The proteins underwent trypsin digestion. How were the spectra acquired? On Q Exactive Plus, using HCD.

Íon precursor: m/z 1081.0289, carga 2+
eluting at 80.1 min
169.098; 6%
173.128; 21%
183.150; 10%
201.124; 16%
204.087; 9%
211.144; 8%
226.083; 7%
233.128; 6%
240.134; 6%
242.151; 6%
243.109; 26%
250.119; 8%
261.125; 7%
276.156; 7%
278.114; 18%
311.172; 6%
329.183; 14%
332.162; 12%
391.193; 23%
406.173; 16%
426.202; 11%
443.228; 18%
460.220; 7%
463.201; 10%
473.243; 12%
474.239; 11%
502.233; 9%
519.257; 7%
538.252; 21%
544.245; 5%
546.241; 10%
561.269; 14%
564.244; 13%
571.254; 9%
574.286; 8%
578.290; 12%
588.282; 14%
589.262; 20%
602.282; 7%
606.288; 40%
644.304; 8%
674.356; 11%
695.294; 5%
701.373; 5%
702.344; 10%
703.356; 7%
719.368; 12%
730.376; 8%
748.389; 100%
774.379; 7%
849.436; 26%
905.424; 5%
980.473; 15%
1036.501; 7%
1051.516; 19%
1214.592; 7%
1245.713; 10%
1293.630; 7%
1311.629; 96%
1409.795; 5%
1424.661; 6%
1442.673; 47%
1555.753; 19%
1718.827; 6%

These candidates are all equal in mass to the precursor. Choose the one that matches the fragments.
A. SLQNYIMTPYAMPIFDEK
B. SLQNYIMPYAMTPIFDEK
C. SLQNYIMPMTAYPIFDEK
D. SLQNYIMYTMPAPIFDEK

B
Matched b and y ions per candidate: 12 for A, 16 for B, 13 for C and 12 for D.

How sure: 0.99
Explained peaks: 173.128 -> a2; 183.150 -> int PI-CO; 201.124 -> b2; 211.144 -> int PI; 233.128 -> int PY-CO; 242.151 -> int LQ; 243.109 -> int QN; 250.119 -> int NY-CO; 261.125 -> int PY; 276.156 -> y2; 278.114 -> int NY; 311.172 -> b3-H2O; 329.183 -> b3; 332.162 -> int PYA; 406.173 -> int QNY; 426.202 -> b4-NH3; 443.228 -> b4; 463.201 -> int MPYA; 473.243 -> int PIFD; 519.257 -> int LQNY; 538.252 -> y4; 588.282 -> b5-H2O; 589.262 -> b5-NH3; 602.282 -> int PIFDE; 606.288 -> b5; 701.373 -> b6-H2O; 702.344 -> b6-NH3; 719.368 -> b6; 730.376 -> y6-H2O; 748.389 -> y6; 849.436 -> y7; 980.473 -> y8; 1051.516 -> y9; 1214.592 -> y10; 1293.630 -> y11-H2O; 1311.629 -> y11; 1424.661 -> y12-H2O; 1442.673 -> y12; 1555.753 -> y13; 1718.827 -> y14